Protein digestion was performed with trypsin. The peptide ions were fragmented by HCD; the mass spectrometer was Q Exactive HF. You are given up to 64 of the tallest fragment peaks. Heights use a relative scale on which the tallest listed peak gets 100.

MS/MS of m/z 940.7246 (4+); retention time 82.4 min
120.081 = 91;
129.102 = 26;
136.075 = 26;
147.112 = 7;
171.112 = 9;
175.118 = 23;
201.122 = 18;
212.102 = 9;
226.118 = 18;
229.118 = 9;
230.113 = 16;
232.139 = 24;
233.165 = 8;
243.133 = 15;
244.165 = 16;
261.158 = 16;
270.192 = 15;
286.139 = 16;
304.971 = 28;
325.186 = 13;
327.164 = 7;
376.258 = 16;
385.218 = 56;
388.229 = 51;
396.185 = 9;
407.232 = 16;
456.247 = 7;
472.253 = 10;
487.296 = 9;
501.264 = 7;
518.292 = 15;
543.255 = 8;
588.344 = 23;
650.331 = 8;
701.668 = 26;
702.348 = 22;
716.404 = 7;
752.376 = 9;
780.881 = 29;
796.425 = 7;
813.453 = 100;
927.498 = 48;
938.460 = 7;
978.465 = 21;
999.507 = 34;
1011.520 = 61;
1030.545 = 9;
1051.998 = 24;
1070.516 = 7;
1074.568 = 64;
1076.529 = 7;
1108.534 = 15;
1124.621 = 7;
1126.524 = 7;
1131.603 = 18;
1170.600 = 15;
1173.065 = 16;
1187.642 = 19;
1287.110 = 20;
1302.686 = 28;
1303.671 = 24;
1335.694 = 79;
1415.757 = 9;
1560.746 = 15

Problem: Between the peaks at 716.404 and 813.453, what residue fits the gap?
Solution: Spacing 97.049 -> proline (P), residue mass 97.053.

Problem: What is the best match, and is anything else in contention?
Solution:
1) RLN(+0.98)SKPQDLTDAYGPPSNFLEIDIFNPQTVGVGR (0.98)

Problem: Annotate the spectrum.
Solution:
120.08	F immonium
136.08	Y immonium
175.12	y1
201.12	internal TV
212.10	internal NP
226.12	internal PQ
229.12	internal LN(+0.98)
230.11	internal QT
232.14	y2
233.17	internal FL-CO
243.13	internal LE
261.16	internal FL
270.19	b2
327.16	internal PQT
385.22	b3
388.23	y4
396.19	internal PPSN
407.23	y8 2+
472.25	b4
487.30	y5
518.29	b9-H2O 2+
543.26	internal PPSNF
588.34	y6
701.67	b19 3+
716.40	y7
752.38	b13 2+
780.88	b14 2+
796.43	y8-NH3
813.45	y8
927.50	y9
978.47	b18 2+
1052.00	b19 2+
1074.57	y10
1108.53	b20 2+
1173.07	b21 2+
1187.64	y11
1287.11	b23 2+
1302.69	y12
1415.76	y13
1560.75	b14

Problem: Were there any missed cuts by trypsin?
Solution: 1, namely after R1.

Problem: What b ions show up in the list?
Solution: b2, b3, b4, b13, b14, b18, b19, b20, b21 and b23.

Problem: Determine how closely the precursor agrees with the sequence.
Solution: Error -5.6 ppm vs. calculated m/z 940.7299.